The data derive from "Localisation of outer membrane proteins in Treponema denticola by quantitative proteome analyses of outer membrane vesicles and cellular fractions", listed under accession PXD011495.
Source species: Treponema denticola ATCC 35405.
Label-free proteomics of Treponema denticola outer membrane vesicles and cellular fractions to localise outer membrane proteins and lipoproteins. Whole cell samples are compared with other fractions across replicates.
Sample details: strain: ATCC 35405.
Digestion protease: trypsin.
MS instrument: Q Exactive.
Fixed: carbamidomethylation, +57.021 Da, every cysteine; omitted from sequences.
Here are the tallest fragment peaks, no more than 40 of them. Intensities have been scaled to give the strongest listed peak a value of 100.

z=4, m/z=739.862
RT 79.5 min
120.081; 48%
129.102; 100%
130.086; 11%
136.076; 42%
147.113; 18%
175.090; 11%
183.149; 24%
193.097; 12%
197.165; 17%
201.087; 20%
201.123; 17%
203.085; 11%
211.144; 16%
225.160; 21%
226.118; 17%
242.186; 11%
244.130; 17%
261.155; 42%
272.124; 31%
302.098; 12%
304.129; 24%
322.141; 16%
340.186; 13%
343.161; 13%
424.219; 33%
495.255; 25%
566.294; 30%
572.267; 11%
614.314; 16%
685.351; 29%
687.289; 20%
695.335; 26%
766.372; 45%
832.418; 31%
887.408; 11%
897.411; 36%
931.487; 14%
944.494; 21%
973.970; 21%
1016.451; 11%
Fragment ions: 120.081 (imm F) | 129.102 (y1-H2O) | 130.086 (y1-NH3) | 136.076 (imm Y) | 147.113 (y1) | 175.090 (MA-CO internal) | 201.087 (AE internal) | 201.123 (TV internal) | 203.085 (MA internal) | 225.160 (b2-NH3) | 242.186 (b2) | 244.130 (y2-NH3) | 261.155 (y2) | 272.124 (AEA internal) | 302.098 (DDA internal) | 340.186 (b3-NH3) | 343.161 (AEAA internal) | 424.219 (y3) | 495.255 (y4) | 566.294 (y5) | 614.314 (b6) | 685.351 (b7) | 695.335 (y6) | 766.372 (y7) | 832.418 (b8) | 897.411 (y8) | 931.487 (b9) | 973.970 (b18++)
Leading candidate: LKDDAAAFVETVKEDAQDIMAEAAYNK
Probability: 99%
Modifications: none | Elemental formula: C128H202N32O46S | Calculated monoisotopic mass: 2955.4172 Da | Source protein: DUF1490 domain-containing protein (TDE_0472, Q73QH1) | Location: 40-66